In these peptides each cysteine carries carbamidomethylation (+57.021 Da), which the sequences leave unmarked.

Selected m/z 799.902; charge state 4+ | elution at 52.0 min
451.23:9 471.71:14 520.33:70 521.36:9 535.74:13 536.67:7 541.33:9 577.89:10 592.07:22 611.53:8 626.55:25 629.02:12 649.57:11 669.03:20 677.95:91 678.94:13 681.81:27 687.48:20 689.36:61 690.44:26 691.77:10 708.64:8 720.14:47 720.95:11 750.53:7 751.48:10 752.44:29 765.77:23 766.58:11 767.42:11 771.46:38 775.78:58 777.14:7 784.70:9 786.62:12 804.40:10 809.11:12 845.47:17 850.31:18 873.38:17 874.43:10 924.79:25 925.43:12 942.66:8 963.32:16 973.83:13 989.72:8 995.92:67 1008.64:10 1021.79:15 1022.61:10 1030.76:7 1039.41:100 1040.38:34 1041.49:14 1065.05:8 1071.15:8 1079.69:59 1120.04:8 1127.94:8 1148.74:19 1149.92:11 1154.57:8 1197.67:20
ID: DPPRLPQPPALS(ph)PTSLHSADPPPVLTMER (prob. 85%); or DPPRLPQPPALSPTS(ph)LHSADPPPVLTMER (prob. 5%)
Monoisotopic mass: 3195.5788 Da | Explained intensity: 44% | Backbone bonds with an ion: 9 of 28 | Source protein: Piwi-like protein 2 (Piwil2, Q8CDG1) | Protein positions: 178-206 | Protein's organism: Mus musculus | Observed mass: 3195.579 Da
Matched peaks, taking the likeliest candidate:
  845.47 y7+
  942.66 y8+ +P
  1039.41 y9+ +P
  520.33 y9++
  1154.57 y10+ +D
  924.79 y17++
  1148.74 y21++
  995.92 y27+++
  804.40 b7+
  451.23 b8++ +P
  592.07 b11++ +PAL
  1079.69 b20++
  626.55 b12-H3PO4++
  1030.76 b20-H3PO4++
  720.14 b20+++ or b21-H3PO4+++
  1127.94 b21++ or b22-H3PO4++
  775.78 parent-H3PO4++++
  1040.38 y9+ iso1

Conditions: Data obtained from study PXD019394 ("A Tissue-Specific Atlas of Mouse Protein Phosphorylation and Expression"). This sample is of Mus musculus origin. Sample details: run type: fraction series; material: testis; extract: phosphopeptides, SCX-IMAC enrichment; fraction: 9. Proteolysis: trypsin. MS/MS on LTQ Orbitrap, fragmentation by CID. Fragment masses are of low resolution, good to about 0.5 m/z.